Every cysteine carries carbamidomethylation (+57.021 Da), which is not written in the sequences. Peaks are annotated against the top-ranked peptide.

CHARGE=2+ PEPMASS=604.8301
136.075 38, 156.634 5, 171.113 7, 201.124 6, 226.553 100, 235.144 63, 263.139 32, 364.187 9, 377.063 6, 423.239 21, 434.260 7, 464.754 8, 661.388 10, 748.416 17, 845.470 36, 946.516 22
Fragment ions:
136.075: Imm-Y
171.113: internal GI
201.124: internal VT
235.144: a2
263.139: b2
364.187: b3
423.239: y9++
434.260: y4
464.754: y10-H2O++
661.388: y7
748.416: y8
845.470: y9
946.516: y10
Peptide candidates:
#1 YVTPSGGISLSK, 0.90
Modified residues: none; Theoretical neutral mass: 1207.6449 Da; Error: +0.7 ppm; Explained intensity: 71%; Bonds covered: 5 of 11; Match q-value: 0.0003; Protein match: Uncharacterized protein (Ferpe_0022, H9U9J2); Organism: Fervidobacterium pennivorans; Precursor neutral mass: 1207.646 Da

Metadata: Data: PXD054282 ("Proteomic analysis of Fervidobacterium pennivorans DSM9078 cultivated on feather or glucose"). Sample: Fervidobacterium pennivorans DSM 9078. Recorded for this sample: strain: DSM 9078; genome: CP003260. Proteins were subjected to digestion with trypsin. MS instrument: Orbitrap Exploris 480.